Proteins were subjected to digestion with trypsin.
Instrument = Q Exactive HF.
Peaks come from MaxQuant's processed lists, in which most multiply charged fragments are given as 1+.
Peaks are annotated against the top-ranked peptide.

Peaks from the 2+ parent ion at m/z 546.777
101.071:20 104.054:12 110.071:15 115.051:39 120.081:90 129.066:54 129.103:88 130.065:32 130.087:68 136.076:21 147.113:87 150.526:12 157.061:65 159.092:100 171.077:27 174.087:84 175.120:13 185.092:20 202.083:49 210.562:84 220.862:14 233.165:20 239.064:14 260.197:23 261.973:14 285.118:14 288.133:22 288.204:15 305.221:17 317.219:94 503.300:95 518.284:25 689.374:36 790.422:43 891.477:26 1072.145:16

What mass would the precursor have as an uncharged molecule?
The neutral mass is 1091.539 Da, from (m/z − 1.00728) × 2.

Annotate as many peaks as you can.
mz,ion
159.092,imm(W)
503.300,y4
317.219,y3
129.103,y1-H2O
147.113,y1
174.087,a2
130.087,y1-NH3
202.083,b2
790.422,y6
689.374,y5
891.477,y7
260.197,y2
288.133,internal TW
285.118,b3-H2O

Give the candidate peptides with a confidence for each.
NSTTWWGLK (confident, 99%)